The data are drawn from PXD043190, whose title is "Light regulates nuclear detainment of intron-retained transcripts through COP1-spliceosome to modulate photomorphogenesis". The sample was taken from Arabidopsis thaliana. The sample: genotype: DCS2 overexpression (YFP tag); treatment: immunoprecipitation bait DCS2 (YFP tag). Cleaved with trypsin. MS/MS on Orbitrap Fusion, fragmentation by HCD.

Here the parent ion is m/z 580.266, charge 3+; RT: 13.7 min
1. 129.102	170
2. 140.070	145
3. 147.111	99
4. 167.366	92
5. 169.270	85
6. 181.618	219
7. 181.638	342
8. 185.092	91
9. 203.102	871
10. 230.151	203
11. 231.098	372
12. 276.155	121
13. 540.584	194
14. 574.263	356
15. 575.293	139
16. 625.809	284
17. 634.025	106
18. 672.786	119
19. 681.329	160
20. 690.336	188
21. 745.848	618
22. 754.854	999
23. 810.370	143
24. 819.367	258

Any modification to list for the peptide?
The answer is no.

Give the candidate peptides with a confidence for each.
TEEETKEEEKTEEK
ID confidence: 99%

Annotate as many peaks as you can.
* 147.111 = y1+
* 276.155 = y2+
* 203.102 = y3++
* 575.293 = y9++
* 625.809 = y10++
* 690.336 = y11++
* 754.854 = y12++
* 819.367 = y13++
* 231.098 = b2+
* 129.102 = y1-H2O+
* 681.329 = y11-H2O++
* 745.848 = y12-H2O++
* 810.370 = y13-H2O++
* 574.263 = parent-H2O+++
* 230.151 = int TK